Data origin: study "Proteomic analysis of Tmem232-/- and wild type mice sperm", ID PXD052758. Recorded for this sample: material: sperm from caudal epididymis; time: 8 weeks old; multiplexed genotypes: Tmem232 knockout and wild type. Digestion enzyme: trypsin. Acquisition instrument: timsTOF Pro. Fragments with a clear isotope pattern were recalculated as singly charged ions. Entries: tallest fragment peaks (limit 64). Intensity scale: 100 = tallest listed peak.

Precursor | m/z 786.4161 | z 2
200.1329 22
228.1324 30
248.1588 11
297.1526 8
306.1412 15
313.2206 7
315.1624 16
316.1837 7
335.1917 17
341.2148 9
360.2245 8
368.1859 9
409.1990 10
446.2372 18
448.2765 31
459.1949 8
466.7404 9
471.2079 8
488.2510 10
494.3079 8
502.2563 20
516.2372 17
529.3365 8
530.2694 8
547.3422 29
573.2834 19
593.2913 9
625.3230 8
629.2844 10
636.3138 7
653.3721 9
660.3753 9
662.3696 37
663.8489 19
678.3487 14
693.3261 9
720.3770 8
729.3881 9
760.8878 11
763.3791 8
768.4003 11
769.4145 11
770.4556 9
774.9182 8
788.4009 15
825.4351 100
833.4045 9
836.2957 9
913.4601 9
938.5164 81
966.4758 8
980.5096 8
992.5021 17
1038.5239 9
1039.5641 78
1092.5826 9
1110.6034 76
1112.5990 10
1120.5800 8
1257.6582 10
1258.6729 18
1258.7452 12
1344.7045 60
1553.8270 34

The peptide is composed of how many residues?
Peptide length = 14 residues.

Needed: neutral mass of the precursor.
Subtract 1.00728 from the m/z and multiply the result by 2: 1570.818 Da.

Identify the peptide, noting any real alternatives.
NLSFATIYDVLSTK
Estimated probability: 99%
Runners-up: none in contention

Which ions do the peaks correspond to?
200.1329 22 ?
228.1324 30 b2
248.1588 11 y2
297.1526 8 b3-18
306.1412 15 int. SFA
313.2206 7 ?
315.1624 16 b3
316.1837 7 ?
335.1917 17 y3
341.2148 9 ?
360.2245 8 ?
368.1859 9 ?
409.1990 10 ?
446.2372 18 ?
448.2765 31 y4
459.1949 8 ?
466.7404 9 ?
471.2079 8 ?
488.2510 10 ?
494.3079 8 ?
502.2563 20 ?
516.2372 17 b5-17
529.3365 8 y5-18
530.2694 8 ?
547.3422 29 y5
573.2834 19 ?
593.2913 9 ?
625.3230 8 ?
629.2844 10 ?
636.3138 7 ?
653.3721 9 ?
660.3753 9 ?
662.3696 37 y6
663.8489 19 y12-18^2
678.3487 14 ?
693.3261 9 ?
720.3770 8 ?
729.3881 9 y13^2
760.8878 11 ?
763.3791 8 ?
768.4003 11 ?
769.4145 11 ?
770.4556 9 ?
774.9182 8 ?
788.4009 15 ?
825.4351 100 y7
833.4045 9 ?
836.2957 9 ?
913.4601 9 ?
938.5164 81 y8
966.4758 8 ?
980.5096 8 ?
992.5021 17 ?
1038.5239 9 ?
1039.5641 78 y9
1092.5826 9 y10-18
1110.6034 76 y10
1112.5990 10 ?
1120.5800 8 ?
1257.6582 10 y11
1258.6729 18 ?
1258.7452 12 ?
1344.7045 60 y12
1553.8270 34 ?